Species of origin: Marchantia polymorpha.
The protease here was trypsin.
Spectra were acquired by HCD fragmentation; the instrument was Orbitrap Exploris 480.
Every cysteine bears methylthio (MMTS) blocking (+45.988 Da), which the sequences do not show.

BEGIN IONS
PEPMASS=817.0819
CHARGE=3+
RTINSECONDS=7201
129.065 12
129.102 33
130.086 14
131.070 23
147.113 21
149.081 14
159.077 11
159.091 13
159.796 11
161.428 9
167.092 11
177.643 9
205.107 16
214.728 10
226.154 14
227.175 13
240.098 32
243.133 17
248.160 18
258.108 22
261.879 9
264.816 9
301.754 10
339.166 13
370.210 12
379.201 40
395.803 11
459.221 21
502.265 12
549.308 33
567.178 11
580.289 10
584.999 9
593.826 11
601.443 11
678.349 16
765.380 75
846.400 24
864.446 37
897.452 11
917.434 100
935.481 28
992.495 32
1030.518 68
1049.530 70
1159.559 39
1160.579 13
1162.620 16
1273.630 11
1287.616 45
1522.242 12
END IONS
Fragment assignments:
| m/z | ion |
|---|---|
| 147.113 | y1 +K |
| 248.160 | y2 +T |
| 379.201 | y3 +M |
| 549.308 | y5 +GI |
| 678.349 | y6 +E |
| 765.380 | y7 +S |
| 864.446 | y8 +V |
| 935.481 | y9 +A |
| 1049.530 | y10 +N |
| 1162.620 | y11 +I |
| 226.154 | b2 +KP |
| 502.265 | b4 +FE |
| 846.400 | b8 |
| 917.434 | b9 +A |
| 459.221 | b9^2 |
| 1030.518 | b10 +L |
| 1159.559 | b11 +E |
| 580.289 | b11^2 |
| 1287.616 | b12 +Q |
| 129.102 | y1-H2O |
| 130.086 | y1-NH3 |
| 1273.630 | y12-NH3 |
| 159.077 | internal SA |
| 240.098 | internal EQ-H2O |
| 243.133 | internal LE |
| 258.108 | internal EQ |
Match: KPFESAADALEQINAVSEGIMTK (very strong, 99%)
Mods: none
Chemical formula: C106H173N27O37S
Species: Marchantia polymorpha
Precursor neutral mass: 2448.224 Da
Cleavage: one end was not made by the enzyme